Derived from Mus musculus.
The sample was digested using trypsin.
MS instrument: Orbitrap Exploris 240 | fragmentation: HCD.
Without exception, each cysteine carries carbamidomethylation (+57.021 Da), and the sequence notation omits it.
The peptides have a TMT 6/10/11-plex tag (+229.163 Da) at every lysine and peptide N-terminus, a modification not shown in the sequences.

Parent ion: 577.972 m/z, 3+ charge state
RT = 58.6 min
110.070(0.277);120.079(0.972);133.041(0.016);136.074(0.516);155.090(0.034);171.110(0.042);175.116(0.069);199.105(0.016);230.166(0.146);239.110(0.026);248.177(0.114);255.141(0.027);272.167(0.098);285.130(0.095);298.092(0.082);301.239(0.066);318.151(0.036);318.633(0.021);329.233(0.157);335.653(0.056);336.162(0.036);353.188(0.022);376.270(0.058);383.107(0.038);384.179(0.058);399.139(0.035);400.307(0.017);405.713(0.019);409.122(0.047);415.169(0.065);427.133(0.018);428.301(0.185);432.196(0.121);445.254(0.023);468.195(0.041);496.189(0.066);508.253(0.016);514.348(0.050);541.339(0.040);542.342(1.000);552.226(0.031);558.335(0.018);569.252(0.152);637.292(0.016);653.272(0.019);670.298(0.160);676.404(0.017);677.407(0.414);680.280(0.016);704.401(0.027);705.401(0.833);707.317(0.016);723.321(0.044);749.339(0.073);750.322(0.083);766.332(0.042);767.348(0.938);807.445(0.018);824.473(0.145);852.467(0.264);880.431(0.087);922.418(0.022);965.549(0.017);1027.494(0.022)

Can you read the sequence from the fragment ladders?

In neutral form, the 3+ precursor at m/z 577.972 has a mass of 1730.894 Da.

Stepping through the y ions from the C-terminus, beginning from water plus a proton (19.018):
y1 175.116: +156.098 = R
y2 272.167: +97.051 = P
y3 432.196: +160.029 = C(+57.02)
y4 569.252: +137.056 = H
y5 670.298: +101.046 = T
y6 767.348: +97.050 = P
y7 880.431: +113.083 = L/I
y8 1027.494: +147.063 = F
What is left from the last y ion to MH+: 704.41 = a gap of unknown composition

b series, read from the N-terminus, beginning at a proton (1.007):
b1 329.233: +328.226 = V with the terminal +229.16
b2 428.301: +99.068 = V
b3 542.342: +114.041 = N
b4 705.401: +163.059 = Y
b5 852.467: +147.066 = F
b6 965.549: +113.082 = L/I

The spectrum matches VVNYFIPTHCPR, whose calculated mass is 1730.913 Da. The masses do not tell L from I, so that choice is not read from the ladders.

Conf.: 99%
Fragment ions:
  542.342 b3
  120.079 Imm-F
  767.348 y6
  705.401 b4
  136.074 Imm-Y
  677.407 a4
  110.070 Imm-H
  852.467 b5
  428.301 b2
  670.298 y5
  329.233 b1
  569.252 y4
  230.166 tag ion
  824.473 a5
  432.196 y3
  272.167 y2
  285.130 y4++
  880.431 y7
  750.322 y6-NH3
  298.092 int HC
  749.339 y6-H2O
  175.116 y1
  301.239 a1
  496.189 int PTHC
  415.169 y3-NH3
  384.179 y6++
  335.653 y5++
  514.348 a3
  171.110 int PT-CO
  336.162 int PTH
  318.151 int PTH-H2O
  399.139 int THC
  552.226 y4-NH3
  255.141 y2-NH3
  239.110 int TH
  1027.494 y8
  653.272 y5-NH3
  965.549 b6
  400.307 a2
  133.041 Imm-C(cam)
  199.105 int PT